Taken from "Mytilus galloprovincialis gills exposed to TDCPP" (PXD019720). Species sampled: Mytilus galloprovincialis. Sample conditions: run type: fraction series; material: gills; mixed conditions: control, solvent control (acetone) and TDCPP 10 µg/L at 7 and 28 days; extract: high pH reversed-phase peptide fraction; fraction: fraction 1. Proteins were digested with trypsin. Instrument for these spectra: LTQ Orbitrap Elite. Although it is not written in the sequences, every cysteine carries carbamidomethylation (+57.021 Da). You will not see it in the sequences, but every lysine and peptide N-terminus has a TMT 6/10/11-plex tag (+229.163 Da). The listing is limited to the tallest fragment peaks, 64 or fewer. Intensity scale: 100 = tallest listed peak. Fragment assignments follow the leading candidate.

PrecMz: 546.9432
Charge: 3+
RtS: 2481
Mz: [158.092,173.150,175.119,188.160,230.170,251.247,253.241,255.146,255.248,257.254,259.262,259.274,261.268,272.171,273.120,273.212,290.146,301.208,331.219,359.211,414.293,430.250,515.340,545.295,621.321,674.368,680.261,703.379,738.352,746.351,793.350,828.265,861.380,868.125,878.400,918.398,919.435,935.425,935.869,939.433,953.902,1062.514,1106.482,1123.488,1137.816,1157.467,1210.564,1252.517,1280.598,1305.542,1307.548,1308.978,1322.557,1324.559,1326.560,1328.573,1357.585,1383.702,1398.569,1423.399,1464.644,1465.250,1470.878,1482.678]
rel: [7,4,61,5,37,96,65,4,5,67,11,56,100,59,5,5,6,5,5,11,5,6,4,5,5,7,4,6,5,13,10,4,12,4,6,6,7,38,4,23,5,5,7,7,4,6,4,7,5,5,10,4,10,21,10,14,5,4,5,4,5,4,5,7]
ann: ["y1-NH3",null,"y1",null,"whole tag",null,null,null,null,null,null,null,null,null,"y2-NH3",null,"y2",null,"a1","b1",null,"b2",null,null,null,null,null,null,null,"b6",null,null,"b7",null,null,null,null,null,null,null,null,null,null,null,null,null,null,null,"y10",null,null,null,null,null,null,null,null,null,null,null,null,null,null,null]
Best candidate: EAGGSDDKMDR (fairly confident, 90%)
PTMs: only the fixed ones; Formula: C60[13C]8H113N17[15N]2O25S; Precursor mass error: -0.4 ppm; Intensity explained: 18%; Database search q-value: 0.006; Residues the ladder does not order: G3-D6, K8-M9